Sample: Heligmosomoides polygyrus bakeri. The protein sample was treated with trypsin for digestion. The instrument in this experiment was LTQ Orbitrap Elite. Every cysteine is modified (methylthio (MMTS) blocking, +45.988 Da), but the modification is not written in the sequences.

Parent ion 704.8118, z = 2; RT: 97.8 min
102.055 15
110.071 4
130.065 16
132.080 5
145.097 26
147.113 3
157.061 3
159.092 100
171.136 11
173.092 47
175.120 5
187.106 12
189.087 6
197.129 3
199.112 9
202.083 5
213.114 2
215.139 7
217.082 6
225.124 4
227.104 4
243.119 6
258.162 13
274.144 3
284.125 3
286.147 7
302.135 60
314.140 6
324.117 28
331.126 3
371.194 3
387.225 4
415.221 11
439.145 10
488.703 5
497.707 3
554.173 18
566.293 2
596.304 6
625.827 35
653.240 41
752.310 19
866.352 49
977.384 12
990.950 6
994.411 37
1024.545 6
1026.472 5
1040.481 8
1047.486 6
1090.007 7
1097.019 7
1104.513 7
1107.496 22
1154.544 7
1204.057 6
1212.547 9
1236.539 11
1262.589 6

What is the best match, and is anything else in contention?
1. TAELQNVVDDCR (99%)

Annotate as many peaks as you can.
102.055: Imm-E; 145.097: a2+; 173.092: b2+; 175.120: y1+; 274.144: a3+; 284.125: b3-H2O+; 302.135: b3+; 324.117: y2+; 371.194: int. ELQ; 387.225: a4+; 415.221: b4+; 439.145: y3+; 488.703: y8-H2O++; 497.707: y8++; 554.173: y4+; 653.240: y5+; 752.310: y6+; 866.352: y7+; 977.384: y8-NH3+; 994.411: y8+; 1107.496: y9+; 1236.539: y10+

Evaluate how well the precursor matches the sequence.
We calculate m/z 704.8134, so the error is -2.3 ppm.

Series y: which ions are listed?
y1, y2, y3, y4, y5, y6, y7, y8, y9 and y10.

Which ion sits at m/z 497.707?
At m/z 497.707 the ion is y8++, which denotes the last 8 residues (QNVVDDCR), charge 2+.

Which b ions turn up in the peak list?
b2, b3 and b4.